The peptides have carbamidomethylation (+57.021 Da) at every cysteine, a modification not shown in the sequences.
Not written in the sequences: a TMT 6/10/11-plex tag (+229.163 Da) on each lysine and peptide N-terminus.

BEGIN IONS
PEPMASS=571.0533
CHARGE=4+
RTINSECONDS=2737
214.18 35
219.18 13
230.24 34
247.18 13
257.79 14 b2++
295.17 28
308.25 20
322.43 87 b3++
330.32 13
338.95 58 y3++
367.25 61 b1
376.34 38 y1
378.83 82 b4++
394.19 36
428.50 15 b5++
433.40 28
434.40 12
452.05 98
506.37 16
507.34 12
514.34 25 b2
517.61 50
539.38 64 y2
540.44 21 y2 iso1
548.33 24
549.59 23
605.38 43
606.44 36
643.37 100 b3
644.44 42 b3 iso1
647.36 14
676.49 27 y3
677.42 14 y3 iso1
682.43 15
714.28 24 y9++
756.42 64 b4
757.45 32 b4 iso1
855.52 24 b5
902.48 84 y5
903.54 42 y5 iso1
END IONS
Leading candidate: HFELVFM[Oxidation]VMPEHYK
Probability: 0.75
Runners-up: HFELVFMVM[Oxidation]PEHYK (prob. 0.25)
The doubt is over which residue is modified.
Measured neutral mass: 2280.184 Da

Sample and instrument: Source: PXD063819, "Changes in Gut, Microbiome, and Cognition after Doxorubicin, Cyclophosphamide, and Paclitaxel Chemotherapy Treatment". The sample under study is from Mus musculus. The proteins underwent trypsin digestion. The instrument in this experiment was Orbitrap Eclipse. Expect fragment mass errors of up to 0.5 m/z.